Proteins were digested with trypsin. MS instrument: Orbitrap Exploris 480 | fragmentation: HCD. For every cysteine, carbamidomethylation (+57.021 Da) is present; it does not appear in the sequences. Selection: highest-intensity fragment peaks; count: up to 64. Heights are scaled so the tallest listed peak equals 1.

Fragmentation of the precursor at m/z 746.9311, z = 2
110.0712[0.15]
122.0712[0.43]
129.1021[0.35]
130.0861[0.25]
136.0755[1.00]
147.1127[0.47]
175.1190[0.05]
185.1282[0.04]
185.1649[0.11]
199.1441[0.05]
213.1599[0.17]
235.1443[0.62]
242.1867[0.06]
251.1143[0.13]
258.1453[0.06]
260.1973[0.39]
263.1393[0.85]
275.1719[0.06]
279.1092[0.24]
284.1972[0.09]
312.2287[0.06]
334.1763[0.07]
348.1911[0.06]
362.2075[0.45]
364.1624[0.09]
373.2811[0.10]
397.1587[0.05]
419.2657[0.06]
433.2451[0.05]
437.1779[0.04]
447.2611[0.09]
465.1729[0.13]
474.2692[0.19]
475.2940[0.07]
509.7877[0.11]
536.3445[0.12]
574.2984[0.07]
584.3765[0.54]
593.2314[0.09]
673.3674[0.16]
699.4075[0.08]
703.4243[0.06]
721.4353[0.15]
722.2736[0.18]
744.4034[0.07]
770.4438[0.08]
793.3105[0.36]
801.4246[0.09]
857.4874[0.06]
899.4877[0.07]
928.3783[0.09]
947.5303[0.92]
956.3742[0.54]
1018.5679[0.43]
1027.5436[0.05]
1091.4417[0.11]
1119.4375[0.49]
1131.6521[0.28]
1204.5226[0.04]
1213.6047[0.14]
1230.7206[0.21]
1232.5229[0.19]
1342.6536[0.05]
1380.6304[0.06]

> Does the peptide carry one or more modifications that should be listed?
None.

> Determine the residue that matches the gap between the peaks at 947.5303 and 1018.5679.
Observed difference: 71.0376. Matching residue: alanine (A). Residue mass: 71.0371.

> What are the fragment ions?
y1 at 147.1127; y2 at 275.1719; y5 at 584.3765; y6 at 721.4353; y8 at 947.5303; y8 2+ at 474.2692; y9 at 1018.5679; y9 2+ at 509.7877; y10 at 1131.6521; y11 at 1230.7206; b2 at 263.1393; b3 at 362.2075; b4 at 475.2940; y1-H2O at 129.1021; y1-NH3 at 130.0861; y2-NH3 at 258.1453; a2 at 235.1443; int LA at 185.1282; int VL-CO at 185.1649; int VV at 199.1441; int VL at 213.1599; int VLA at 284.1972; int VVL at 312.2287; int PEH at 364.1624; int PEHPL at 574.2984; int PEHPLV at 673.3674; immonium H at 110.0712; immonium Y at 136.0755

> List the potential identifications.
YVVLAPEHPLVQK
Conf.: firm

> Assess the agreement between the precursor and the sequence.
The deviation from the calculated m/z of 746.9298 is +1.8 ppm.

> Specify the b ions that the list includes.
b2, b3 and b4.

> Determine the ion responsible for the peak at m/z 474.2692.
m/z 474.2692: y8 2+, the last 8 residues (PEHPLVQK), charge 2+.

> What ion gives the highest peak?
The peak at m/z 136.0755 is assigned to immonium Y, which represents the immonium ion of tyrosine.